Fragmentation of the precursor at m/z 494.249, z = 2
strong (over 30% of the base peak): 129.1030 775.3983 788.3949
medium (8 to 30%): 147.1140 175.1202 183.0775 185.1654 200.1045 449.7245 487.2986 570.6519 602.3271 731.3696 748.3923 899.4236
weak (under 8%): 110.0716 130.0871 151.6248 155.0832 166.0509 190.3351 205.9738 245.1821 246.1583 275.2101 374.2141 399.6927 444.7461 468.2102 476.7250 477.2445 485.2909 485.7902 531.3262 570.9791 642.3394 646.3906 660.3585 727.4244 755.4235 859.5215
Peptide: AQGEDIQAR
Certainty: 99%
Molecular formula: C39H66N14O16
Theoretical neutral mass: 986.4781 Da
Share of listed intensity explained: 50%
Bond coverage: 7 of 8
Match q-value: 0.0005
From protein: UPF0297 protein DEACI_1494 (DEACI_1494, A0A8S0WG36)
Precursor neutral mass: 986.483 Da
Peak annotations: 175.1202 y1, 183.0775 b2-17, 200.1045 b2, 246.1583 y2, 374.2141 y3, 449.7245 y8-18^2+, 487.2986 y4, 602.3271 y5, 731.3696 y6, 788.3949 y7, 899.4236 y8-17

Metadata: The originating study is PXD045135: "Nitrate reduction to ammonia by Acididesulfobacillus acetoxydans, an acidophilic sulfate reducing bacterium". This sample is of Acididesulfobacillus acetoxydans origin. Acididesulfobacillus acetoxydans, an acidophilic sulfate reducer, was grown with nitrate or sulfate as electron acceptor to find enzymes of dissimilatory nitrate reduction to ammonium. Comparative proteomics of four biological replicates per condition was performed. Sample details: strain: DSM 29876; material: cells; medium: anoxic basal medium with glycerol and yeast extract; time: mid-exponential phase; treatment: sulfate as electron acceptor (20 mM sulfate). enzyme=trypsin. Mass spectrometer: Orbitrap Exploris 480. Fragmentation method: HCD.